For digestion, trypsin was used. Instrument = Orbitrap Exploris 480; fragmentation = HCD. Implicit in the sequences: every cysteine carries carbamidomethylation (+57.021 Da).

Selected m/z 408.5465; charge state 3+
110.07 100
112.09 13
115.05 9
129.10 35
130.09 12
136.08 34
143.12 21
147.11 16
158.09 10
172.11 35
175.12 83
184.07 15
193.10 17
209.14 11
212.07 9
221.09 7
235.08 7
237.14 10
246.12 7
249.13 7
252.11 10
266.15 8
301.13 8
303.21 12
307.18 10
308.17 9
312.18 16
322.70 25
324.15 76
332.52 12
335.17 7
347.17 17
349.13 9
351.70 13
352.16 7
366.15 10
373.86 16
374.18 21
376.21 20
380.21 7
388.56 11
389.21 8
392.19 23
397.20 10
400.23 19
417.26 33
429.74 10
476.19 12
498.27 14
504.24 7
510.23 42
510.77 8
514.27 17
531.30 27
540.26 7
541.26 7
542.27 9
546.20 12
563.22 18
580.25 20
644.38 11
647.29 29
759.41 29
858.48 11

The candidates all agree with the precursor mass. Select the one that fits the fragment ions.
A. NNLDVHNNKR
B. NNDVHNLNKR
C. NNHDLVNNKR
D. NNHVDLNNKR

D = NNHVDLNNKR. Compare the matched b and y ions: 7 for A, 7 for B, 10 for C and 15 for D.

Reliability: 99%
Peaks accounted for: imm(H) (110.07), imm(R-NH3) (112.09), y1-NH3 (158.09), y1 (175.12), internal HV-CO (209.14), b2-NH3 (212.07), internal HV (237.14), internal NH (252.11), y4^2 (266.15), y2 (303.21), y5^2 (322.70), y8^3 (332.52), b6^2 (347.17), b3-NH3 (349.13), internal HVD (352.16), b3 (366.15), y6^2 (380.21), y3-NH3 (400.23), y3 (417.26), y7^2 (429.74), y8^2 (498.27), y4-NH3 (514.27), y4 (531.30), b5-NH3 (563.22), b5 (580.25), y5 (644.38), y6 (759.41), y7 (858.48)